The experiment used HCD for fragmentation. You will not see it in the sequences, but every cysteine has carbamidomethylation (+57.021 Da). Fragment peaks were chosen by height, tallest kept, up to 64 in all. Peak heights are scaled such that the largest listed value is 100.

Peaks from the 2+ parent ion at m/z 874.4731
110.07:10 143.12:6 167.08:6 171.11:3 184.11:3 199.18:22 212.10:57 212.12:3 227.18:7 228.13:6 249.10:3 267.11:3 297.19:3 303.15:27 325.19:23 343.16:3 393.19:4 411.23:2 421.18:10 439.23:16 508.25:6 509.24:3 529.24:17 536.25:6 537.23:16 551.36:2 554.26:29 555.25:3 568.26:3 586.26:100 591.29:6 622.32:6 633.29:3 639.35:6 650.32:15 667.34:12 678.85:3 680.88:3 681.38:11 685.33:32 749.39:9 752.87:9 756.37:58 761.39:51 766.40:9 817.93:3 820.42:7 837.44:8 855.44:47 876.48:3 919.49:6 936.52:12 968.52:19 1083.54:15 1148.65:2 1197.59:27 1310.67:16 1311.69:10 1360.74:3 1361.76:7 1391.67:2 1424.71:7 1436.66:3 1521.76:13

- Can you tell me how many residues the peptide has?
  The peptide is 16 residues long.

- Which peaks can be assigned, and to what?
  303.15 is y2 +HF; 529.24 is y4 +PE; 586.26 is y5 +G; 685.33 is y6 +V; 756.37 is y7 +A; 855.44 is y8 +V; 968.52 is y9 +I; 1083.54 is y10 +D; 1197.59 is y11 +N; 1310.67 is y12 +L; 1424.71 is y13 +N; 1521.76 is y14 +P; 761.39 is y14++; 817.93 is y15++ +L; 227.18 is b2 +LL; 551.36 is b5 +PNL; 568.26 is y5-H2O; 752.87 is y14-NH3++; 876.48 is b8-NH3; 199.18 is a2; 143.12 is int(VA-CO); 171.11 is int(VA); 184.11 is int(PN-CO); 212.10 is int(PN); 228.13 is int(NL); 249.10 is int(EH-H2O); 267.11 is int(EH); 325.19 is int(LPN); 343.16 is int(LND); 421.18 is int(GPEH); 554.26 is int(PNLND); 667.34 is int(PNLNDI); 110.07 is Imm-H

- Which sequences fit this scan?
  LLPNLNDIVAVGPEHF (near certain)